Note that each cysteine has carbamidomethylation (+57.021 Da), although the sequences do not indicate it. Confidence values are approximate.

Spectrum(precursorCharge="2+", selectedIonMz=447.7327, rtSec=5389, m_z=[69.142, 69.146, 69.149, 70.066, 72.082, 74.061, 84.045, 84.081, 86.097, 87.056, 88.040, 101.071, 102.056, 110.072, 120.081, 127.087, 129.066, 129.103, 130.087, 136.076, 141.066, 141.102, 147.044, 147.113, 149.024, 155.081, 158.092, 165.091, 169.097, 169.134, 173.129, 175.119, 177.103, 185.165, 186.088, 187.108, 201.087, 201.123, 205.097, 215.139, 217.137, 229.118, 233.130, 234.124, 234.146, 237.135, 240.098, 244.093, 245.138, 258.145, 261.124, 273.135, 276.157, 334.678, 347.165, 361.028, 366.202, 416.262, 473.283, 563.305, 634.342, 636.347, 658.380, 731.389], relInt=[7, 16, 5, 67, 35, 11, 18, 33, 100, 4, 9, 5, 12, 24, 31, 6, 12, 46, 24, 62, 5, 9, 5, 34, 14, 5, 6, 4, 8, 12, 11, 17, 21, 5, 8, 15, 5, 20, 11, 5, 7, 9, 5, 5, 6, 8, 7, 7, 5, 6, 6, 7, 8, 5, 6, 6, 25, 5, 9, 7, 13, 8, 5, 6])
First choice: YPASSLEK
Reliability: 99%
Calculated mass: 893.4494 Da
Precursor error: +1.6 ppm
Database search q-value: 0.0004
Protein: Si:dkey-30j16.3 (synpra, E7FGY3)
Taxon: Danio rerio
Observed mass: 893.451 Da
Residues the ladder does not order: S4-L6
Peak annotations: 86.097 -> Imm-L/I, 70.066 -> Imm-P, 136.076 -> Imm-Y, 129.103 -> y1-H2O, 147.113 -> y1, 84.081 -> Imm-K-NH3, 366.202 -> y7^2+, 130.087 -> y1-NH3, 84.045 -> Imm-E-H2O, 634.342 -> y6, 102.056 -> Imm-E, 276.157 -> y2, 563.305 -> y5, 731.389 -> y7, 261.124 -> b2, 258.145 -> y2-H2O, 233.130 -> a2

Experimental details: The sample material stems from Danio rerio. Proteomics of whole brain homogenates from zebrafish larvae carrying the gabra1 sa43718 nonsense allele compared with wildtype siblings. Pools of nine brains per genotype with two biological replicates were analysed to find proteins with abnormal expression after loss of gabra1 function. Recorded for this sample: material: whole brain homogenate. Peptides were produced with trypsin as the protease. The data come from Q Exactive.